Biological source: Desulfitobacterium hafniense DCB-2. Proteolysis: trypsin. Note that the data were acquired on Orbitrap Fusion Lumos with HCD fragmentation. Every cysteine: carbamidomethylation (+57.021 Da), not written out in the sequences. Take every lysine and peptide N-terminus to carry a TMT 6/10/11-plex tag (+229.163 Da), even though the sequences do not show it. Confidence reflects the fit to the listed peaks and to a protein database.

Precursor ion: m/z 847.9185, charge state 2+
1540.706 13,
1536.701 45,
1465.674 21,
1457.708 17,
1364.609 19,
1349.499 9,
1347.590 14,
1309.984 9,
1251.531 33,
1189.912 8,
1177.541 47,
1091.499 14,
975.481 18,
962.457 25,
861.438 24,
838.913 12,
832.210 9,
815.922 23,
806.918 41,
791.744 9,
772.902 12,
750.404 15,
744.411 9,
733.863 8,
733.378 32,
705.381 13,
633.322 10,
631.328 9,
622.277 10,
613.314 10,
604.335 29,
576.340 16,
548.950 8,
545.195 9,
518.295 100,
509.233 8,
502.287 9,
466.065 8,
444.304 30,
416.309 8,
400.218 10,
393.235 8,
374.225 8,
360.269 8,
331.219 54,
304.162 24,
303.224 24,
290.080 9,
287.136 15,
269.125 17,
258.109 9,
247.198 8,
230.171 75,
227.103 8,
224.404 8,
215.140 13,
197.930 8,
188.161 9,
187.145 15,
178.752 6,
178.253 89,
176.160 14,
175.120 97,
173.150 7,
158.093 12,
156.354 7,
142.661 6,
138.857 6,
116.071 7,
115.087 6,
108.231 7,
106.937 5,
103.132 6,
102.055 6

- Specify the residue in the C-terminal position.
  It is arginine (R).

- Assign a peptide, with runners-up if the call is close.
  TLCEQNSDTLER
Match confidence: 99%

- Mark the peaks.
  102.055 -> immonium E; 158.093 -> y1-NH3; 175.120 -> y1; 187.145 -> int TL-CO; 215.140 -> int TL; 230.171 -> intact tag; 258.109 -> int EQ; 287.136 -> y2-NH3; 290.080 -> int CE; 303.224 -> a1; 304.162 -> y2; 331.219 -> b1; 400.218 -> y3-NH3; 416.309 -> a2; 444.304 -> b2; 518.295 -> y4; 576.340 -> a3; 604.335 -> b3; 633.322 -> y5; 705.381 -> a4; 733.378 -> b4; 838.913 -> prec-H2O(2+); 861.438 -> b5; 962.457 -> y8; 975.481 -> b6; 1091.499 -> y9; 1177.541 -> b8; 1251.531 -> y10; 1347.590 -> y11-NH3; 1364.609 -> y11